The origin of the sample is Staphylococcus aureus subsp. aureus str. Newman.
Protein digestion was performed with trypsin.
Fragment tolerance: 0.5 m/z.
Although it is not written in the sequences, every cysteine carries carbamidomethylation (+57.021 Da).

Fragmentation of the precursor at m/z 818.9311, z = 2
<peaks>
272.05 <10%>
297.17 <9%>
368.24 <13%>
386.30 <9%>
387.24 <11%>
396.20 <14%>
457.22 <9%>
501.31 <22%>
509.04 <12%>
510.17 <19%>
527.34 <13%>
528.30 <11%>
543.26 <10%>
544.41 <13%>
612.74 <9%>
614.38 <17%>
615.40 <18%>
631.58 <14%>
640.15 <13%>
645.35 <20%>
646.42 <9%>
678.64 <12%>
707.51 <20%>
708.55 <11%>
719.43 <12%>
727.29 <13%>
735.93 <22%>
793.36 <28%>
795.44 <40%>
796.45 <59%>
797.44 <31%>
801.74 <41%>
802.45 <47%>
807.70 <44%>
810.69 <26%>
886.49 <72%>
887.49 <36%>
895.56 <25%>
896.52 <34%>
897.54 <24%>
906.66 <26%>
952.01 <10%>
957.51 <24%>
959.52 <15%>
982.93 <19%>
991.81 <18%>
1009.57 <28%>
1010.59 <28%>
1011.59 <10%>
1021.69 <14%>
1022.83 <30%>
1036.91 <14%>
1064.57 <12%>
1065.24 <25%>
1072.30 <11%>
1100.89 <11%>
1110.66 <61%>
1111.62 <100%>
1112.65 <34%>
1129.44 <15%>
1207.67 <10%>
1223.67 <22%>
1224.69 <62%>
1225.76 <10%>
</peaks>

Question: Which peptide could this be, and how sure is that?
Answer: {"EANVITNAPILNDSR[Label:13C(6)15N(4)]": "firm"}

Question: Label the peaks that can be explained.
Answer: [(272.05, "y2"), (297.17, "b3-H2O"), (386.30, "a4"), (387.24, "y3"), (396.20, "b4-H2O"), (501.31, "y4"), (510.17, "b5-NH3"), (527.34, "b5"), (614.38, "y5"), (727.29, "y6"), (795.44, "b8-H2O"), (796.45, "b8-NH3"), (797.44, "b8-NH3 M+1"), (895.56, "y8"), (1009.57, "y9"), (1110.66, "y10"), (1223.67, "y11")]

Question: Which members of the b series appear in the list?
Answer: b5.